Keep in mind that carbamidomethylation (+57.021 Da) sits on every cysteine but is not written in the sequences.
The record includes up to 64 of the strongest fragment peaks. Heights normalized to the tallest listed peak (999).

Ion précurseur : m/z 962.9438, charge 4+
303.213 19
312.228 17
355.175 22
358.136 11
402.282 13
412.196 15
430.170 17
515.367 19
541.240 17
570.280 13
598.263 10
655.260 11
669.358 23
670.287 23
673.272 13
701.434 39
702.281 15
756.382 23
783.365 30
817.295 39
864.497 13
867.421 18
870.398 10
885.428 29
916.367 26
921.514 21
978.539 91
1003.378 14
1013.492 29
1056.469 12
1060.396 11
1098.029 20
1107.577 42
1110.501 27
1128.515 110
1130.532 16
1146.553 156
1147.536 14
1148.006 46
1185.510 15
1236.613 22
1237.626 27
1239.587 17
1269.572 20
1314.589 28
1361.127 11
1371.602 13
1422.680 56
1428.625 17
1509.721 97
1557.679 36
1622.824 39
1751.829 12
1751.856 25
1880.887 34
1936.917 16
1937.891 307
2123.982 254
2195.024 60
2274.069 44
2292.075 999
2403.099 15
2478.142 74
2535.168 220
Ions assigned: 303.213 = y2 | 312.228 = b3 | 355.175 = internal PAW | 402.282 = y3 | 412.196 = internal PAWG | 430.170 = internal QDW | 515.367 = y4 | 541.240 = internal PAWGE | 669.358 = b8 | 670.287 = internal PAWGEE | 701.434 = y6 | 756.382 = b9 | 864.497 = y7 | 867.421 = b10-H2O | 885.428 = b10 | 921.514 = y8 | 978.539 = y9 | 1013.492 = b11 | 1098.029 = y20++ | 1107.577 = y10 | 1110.501 = b12-H2O | 1128.515 = b12 | 1146.553 = y21++ | 1236.613 = y11 | 1237.626 = y11 13C | 1239.587 = y23++ | 1314.589 = b13 | 1361.127 = y25++ | 1371.602 = b14 | 1422.680 = y13 | 1428.625 = b15 | 1509.721 = y14 | 1557.679 = b16 | 1622.824 = y15 | 1751.856 = y16 | 1880.887 = y17 | 1937.891 = y18 | 2123.982 = y19 | 2195.024 = y20 | 2274.069 = y21-H2O | 2292.075 = y21 | 2403.099 = y22-H2O | 2478.142 = y23 | 2535.168 = y24
Candidate: VLVGGGGESEQDWGGEPAWGEELSGEEEGGYGELVKR - 0.99
Matched intensity: 90%
Backbone bonds with an ion: 27 of 36
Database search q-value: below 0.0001
Protein: Uncharacterized protein (SMACR_08935, A0A8S8ZPW9)
Taxon: Sordaria macrospora
Observed mass: 3847.746 Da
Order not fixed by the main ion series: V1-V3, G4-E8, G25-E26, G32-E33, K36-R37

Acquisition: The sample analysed here came from Sordaria macrospora. Conditions of this sample: strain: R19027 (wild type); genotype: wild type; genome: PRJNA391581; material: mycelium; time: 7 days; medium: BMM liquid medium; method: trypsin digestion, pH 8. Digestion protease: trypsin.